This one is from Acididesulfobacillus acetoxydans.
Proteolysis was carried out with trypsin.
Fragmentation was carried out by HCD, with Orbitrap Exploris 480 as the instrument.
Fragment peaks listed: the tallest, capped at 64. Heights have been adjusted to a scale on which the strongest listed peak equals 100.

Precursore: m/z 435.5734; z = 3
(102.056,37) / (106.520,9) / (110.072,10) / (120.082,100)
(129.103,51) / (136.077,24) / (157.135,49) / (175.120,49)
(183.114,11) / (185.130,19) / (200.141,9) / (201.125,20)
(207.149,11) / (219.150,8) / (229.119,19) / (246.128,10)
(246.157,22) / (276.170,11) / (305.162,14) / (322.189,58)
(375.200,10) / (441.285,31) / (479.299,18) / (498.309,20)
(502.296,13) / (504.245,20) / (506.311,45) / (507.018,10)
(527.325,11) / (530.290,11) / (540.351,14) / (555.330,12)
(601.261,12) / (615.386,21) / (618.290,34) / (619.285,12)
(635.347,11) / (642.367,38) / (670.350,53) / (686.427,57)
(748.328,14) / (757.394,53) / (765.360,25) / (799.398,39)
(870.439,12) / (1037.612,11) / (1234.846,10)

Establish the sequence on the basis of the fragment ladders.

Precursor m/z 435.5734, charge 3+, neutral mass 1303.698 Da.

y series from the C-terminal end, starting value H2O + H+ (19.018):
y1 175.120: +156.102 = R
y2 322.189: +147.069 = F
y4 506.311: +184.122 = a gap, perhaps A + L/I
y5 635.347: +129.036 = E
The whole peptide (MH+) lies 669.36 above the last y ion, matching an unread stretch

Reading from the N-terminal end, the b series starts at a proton (1.007):
b 498.309: +497.302 = an unread stretch
b 555.330: +57.021 = G
b 670.350: +115.020 = D
b 799.398: +129.048 = E
b 870.439: +71.041 = A
Remaining mass between the last b ion and MH+ - H2O: 416.26 = an unread stretch

Across the two ladders, b 870.439 to the complement of y 322.189: 113.08 = L/I

So far the sequence reads {497.302}GDEALFR, with masses in place of the unread parts. L stands for leucine or isoleucine, which have the same mass.

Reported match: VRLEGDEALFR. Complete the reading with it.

VRLE weighs 497.296, for the gap of 497.302.
The whole peptide comes to 1303.688 Da, against 1303.698 measured.

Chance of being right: 99%
Explained peaks:
mz,ion
102.056,imm E
120.082,imm F
175.120,y1
185.130,b3²⁺
305.162,y2-NH3
322.189,y2
498.309,b4
506.311,y4
555.330,b5
635.347,y5
670.350,b6
799.398,b7
870.439,b8
Further peaks fit a co-eluting peptide: AKQIVFNEEAR, charge 3, m/z 435.57; its peaks: b2 200.141, y2 246.157, y3 375.200, b4 441.285, y4 504.245, b5 540.351, y5 618.290, y6 765.360